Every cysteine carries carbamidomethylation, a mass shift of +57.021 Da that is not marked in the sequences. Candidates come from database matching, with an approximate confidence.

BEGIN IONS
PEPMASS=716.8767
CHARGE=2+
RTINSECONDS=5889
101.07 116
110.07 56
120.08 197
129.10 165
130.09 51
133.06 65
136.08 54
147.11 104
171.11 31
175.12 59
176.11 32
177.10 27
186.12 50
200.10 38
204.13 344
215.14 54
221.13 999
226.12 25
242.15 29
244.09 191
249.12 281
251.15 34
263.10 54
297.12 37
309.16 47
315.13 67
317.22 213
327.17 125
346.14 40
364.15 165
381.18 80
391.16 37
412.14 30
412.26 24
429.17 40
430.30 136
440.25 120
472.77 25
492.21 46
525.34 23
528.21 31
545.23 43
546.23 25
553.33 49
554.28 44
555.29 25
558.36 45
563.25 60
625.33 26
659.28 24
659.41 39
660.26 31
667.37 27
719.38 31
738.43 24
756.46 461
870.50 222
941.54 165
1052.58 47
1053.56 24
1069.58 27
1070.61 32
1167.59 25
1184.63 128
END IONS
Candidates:
1. TFDQANPTQILGK 99%
Modifications: none
Theoretical neutral mass: 1431.7358 Da
Error: +2.1 ppm
Bonds covered: 11 of 12
Order not fixed by the main ion series: T1-F2
Peaks accounted for:
101.07	immonium Q
120.08	immonium F
129.10	y1-H2O
130.09	y1-NH3
147.11	y1
171.11	internal LG
186.12	y2-H2O
200.10	internal QA
204.13	y2
221.13	a2
242.15	internal QI
244.09	internal DQ
249.12	b2
263.10	internal FD
309.16	internal PTQ-H2O
315.13	internal DQA
317.22	y3
327.17	internal PTQ
346.14	b3-H2O
364.15	b3
391.16	internal FDQ
412.26	internal QILG
429.17	internal DQAN
430.30	y4
440.25	internal PTQI
492.21	b4
545.23	b5-H2O
553.33	internal PTQIL
558.36	y5
563.25	b5
659.28	b6-H2O
659.41	y6
660.26	b6-NH3
756.46	y7
870.50	y8
941.54	y9
1052.58	y10-NH3
1167.59	y11-NH3
1184.63	y11

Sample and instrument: Sample organism: Homo sapiens. Experimental condition: strain: primary erythroid progenitor (CFU-E) cells; material: whole cell lysate; clinical group: healthy donor; treatment: unstimulated, growth factor deprived; method: label-free LC-MS/MS, Q Exactive. Precursors were fragmented using HCD.